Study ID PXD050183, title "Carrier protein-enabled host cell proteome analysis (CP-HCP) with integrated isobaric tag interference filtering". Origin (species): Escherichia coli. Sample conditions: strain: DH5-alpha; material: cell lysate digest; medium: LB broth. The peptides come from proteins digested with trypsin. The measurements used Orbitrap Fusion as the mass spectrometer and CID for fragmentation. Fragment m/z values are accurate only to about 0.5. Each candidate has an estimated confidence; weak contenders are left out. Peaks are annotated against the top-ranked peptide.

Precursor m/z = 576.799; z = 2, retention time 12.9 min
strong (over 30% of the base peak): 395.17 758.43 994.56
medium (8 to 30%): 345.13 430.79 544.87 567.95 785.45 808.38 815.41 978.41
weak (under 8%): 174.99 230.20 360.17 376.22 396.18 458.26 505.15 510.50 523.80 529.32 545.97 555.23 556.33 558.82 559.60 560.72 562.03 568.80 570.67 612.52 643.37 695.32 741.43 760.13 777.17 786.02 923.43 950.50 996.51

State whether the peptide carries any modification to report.
Yes, the peptide bears a TMT 6/10/11-plex tag on the N-terminus.

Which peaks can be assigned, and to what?
b5: 758.43
y3: 395.17
prec-H2O 2+: 567.95
y7: 808.38
b6: 815.41
b7: 978.41
b1: 345.13
b3: 529.32
b2: 458.26
y3 isotope: 396.18
b4: 643.37
y6: 695.32
a7: 950.50
y1: 174.99
b5-NH3: 741.43

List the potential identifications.
  [TMT6plex]-DLANDGYR	0.99

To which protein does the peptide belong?
Large ribosomal subunit protein uL3 (rplC, P60440), residues 39 to 46.

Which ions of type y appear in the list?
y1, y3, y6 and y7.

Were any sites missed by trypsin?
None present.